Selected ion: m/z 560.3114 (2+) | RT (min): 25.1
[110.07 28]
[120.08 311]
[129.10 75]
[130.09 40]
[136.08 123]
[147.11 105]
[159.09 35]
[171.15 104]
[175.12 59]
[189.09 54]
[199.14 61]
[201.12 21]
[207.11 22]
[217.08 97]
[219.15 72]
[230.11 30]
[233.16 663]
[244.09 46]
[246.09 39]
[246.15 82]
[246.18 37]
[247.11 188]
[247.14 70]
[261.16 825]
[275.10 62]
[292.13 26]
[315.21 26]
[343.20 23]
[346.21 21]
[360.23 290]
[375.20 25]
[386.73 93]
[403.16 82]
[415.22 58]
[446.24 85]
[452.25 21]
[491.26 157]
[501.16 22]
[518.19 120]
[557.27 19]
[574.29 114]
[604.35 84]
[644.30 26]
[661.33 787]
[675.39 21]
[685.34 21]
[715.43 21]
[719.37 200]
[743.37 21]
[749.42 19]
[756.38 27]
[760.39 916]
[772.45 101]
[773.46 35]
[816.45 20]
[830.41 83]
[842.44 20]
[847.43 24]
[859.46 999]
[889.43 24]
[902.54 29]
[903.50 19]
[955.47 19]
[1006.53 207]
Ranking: {"IFVVSQAEAR": "99%"}
Modifications: none; Calculated mass: 1118.6084 Da; Precursor mass error: -0.1 ppm; Matched intensity: 71%; Backbone bonds with an ion: 9 of 9; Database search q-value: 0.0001; Measured neutral mass: 1118.608 Da; Order not shown by the fragments: none
Annotation: 859.46 y8 | 760.39 y7 | 261.16 b2 | 661.33 y6 | 233.16 a2 | 120.08 imm F | 360.23 b3 | 1006.53 y9 | 574.29 y5 | 171.15 internal VV-CO | 446.24 y4 | 246.15 y2 | 219.15 internal FV-CO | 247.14 internal FV | 199.14 internal VV | 175.12 y1 | 644.30 y6-NH3 | 375.20 y3 | 743.37 y7-NH3 | 346.21 internal FVV | 842.44 y8-NH3 | 557.27 y5-NH3

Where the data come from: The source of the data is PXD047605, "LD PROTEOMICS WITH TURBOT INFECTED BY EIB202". The sample was prepared from Scophthalmus maximus. Conditions of this sample: material: liver lipid droplets; time: 48 hours post-injection; treatment: PBS injection (control). Protease used: trypsin. Mass spectrometer: Q Exactive HF. Fragmentation method: HCD.